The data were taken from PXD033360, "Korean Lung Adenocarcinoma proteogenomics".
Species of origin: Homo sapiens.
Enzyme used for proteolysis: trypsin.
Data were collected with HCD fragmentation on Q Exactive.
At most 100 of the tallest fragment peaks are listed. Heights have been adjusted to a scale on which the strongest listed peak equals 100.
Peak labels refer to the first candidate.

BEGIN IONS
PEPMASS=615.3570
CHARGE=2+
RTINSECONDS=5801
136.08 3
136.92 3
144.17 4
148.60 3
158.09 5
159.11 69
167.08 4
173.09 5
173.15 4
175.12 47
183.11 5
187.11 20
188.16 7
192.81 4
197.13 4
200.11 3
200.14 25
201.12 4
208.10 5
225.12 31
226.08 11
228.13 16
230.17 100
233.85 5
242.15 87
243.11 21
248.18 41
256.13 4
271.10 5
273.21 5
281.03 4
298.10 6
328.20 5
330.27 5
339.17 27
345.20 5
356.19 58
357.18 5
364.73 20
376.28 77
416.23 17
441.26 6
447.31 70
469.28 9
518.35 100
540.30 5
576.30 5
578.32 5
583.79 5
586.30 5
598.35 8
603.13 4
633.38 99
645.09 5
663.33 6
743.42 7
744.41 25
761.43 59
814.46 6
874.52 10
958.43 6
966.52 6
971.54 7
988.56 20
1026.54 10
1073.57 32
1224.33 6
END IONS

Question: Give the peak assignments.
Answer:
376.28 → y1
447.31 → y2
518.35 → y3
633.38 → y4
761.43 → y5
874.52 → y6
988.56 → y7
242.15 → b2
356.19 → b3
469.28 → b4
743.42 → y5-H2O
744.41 → y5-NH3
971.54 → y7-NH3
225.12 → b2-NH3
339.17 → b3-NH3
328.20 → a3
200.14 → int NL-CO
228.13 → int NL
243.11 → int QN
357.18 → int LQD
230.17 → tag ion

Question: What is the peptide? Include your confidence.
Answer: LQNLQDAAK(tmt)
Est. probability: 99%
Runners-up: none

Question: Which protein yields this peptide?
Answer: Nesprin-1 (SYNE1, Q8NF91), residues 5624 to 5632.

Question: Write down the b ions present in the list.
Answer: b2, b3 and b4.

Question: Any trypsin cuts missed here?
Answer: Count: 0.

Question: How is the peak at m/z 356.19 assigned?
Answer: m/z 356.19, ion b3, the first 3 residues (LQN), charge 1+.